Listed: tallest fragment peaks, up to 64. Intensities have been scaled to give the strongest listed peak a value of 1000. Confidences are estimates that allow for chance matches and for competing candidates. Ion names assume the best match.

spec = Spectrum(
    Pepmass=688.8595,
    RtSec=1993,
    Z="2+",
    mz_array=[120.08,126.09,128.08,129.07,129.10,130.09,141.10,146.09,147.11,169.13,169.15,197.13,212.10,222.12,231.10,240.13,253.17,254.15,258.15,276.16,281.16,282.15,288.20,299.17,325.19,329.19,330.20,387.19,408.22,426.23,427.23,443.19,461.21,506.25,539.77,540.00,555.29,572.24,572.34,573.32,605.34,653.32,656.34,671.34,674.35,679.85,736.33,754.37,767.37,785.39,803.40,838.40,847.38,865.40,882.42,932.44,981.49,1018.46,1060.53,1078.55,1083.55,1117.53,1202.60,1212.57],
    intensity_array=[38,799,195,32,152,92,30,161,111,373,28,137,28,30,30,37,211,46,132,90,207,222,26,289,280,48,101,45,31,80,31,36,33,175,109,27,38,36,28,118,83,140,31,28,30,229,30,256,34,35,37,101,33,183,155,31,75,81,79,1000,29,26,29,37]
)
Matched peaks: 147.11 [y(1)] | 276.16 [y(2)] | 506.25 [y(4)] | 653.32 [y(5)] | 754.37 [y(6)] | 882.42 [y(7)] | 981.49 [y(8)] | 1078.55 [y(9)] | 539.77 [y(9)^2] | 299.17 [b(2)] | 129.10 [y(1)-18] | 130.09 [y(1)-17] | 258.15 [y(2)-18] | 387.19 [y(3)-18] | 865.40 [y(7)-17] | 1060.53 [y(9)-18] | 281.16 [b(2)-18] | 282.15 [b(2)-17] | 605.34 [b(5)-18] | 427.23 [b(7)-18^2] | 1083.55 [b(9)-18] | 679.85 [precursor-18^2] | 169.13 [internal-PV-28] | 197.13 [internal-PV] | 231.10 [internal-TE] | 325.19 [internal-PVQ] | 426.23 [internal-PVQT] | 674.35 [internal-PVQTFT] | 120.08 [imm. F]
First choice: (ac)-QKPVQTFTEEK (confidence 0.95)
Modifications: acetylation on the N-terminus
Mass error: +4.4 ppm
Intensity explained: 65%

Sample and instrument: Derived from Homo sapiens. Protease for the digest: trypsin. MS/MS fragmentation: HCD.